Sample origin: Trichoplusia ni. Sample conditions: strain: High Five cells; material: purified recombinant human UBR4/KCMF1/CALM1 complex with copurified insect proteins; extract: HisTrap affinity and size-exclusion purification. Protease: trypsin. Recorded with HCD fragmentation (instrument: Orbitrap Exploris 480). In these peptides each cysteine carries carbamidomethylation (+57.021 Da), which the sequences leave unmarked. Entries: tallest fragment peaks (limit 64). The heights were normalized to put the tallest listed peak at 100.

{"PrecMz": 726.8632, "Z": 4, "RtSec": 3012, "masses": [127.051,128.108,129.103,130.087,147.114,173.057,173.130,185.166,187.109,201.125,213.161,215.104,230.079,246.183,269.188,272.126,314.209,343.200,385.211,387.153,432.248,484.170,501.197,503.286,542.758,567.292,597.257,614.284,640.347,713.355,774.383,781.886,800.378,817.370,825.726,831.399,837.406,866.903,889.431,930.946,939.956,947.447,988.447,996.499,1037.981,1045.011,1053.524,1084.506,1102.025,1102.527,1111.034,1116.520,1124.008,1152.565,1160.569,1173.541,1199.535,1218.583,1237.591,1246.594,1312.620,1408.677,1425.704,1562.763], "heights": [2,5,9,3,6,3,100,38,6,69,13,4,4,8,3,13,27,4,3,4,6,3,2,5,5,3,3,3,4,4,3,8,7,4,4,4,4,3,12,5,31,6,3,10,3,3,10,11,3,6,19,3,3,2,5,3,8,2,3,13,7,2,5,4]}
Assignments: 147.11 y1 +K, 246.18 y2 +V, 432.25 y4 +GE, 503.29 y5 +A, 640.35 y6 +H, 800.38 y7 +C, 947.45 y8 +F, 1084.51 y9 +H, 542.76 y9++, 1199.54 y10 +D, 1312.62 y11 +I, 1425.70 y12 +L, 713.36 y12++, 1562.76 y13 +H, 781.89 y13++, 889.43 y15++ +SQ, 939.96 y16++ +T, 996.50 y17++ +L, 1053.52 y18++ +N, 1111.03 y19++ +D, 1160.57 y20++ +V, 1246.59 y22++ +GD, 831.40 y22+++, 201.13 b2 +TV, 314.21 b3 +L, 129.10 y1-H2O, 130.09 y1-NH3, 1408.68 y12-NH3, 837.41 y14-NH3++, 930.95 y16-H2O++, 1045.01 y18-NH3++, 1102.03 y19-H2O++, 1102.53 y19-NH3++, 1237.59 y22-H2O++, 173.13 a2, 173.06 internal GD, 185.17 internal VL-CO, 187.11 internal DV-CO, 213.16 internal VL, 215.10 internal DV, 230.08 internal DN, 272.13 internal VGD, 385.21 internal LVGD, 387.15 internal GDVD
ID: TVLVGDVDNLTSQHLIDHFCHAGEVK, 0.99
Modified residues: only the fixed ones | Explained intensity: 89% | Protein: Probable splicing factor, arginine/serine-rich 7 (LOC113503821, A0A7E5WLV7) | Organism: Trichoplusia ni | Neutral mass: 2903.424 Da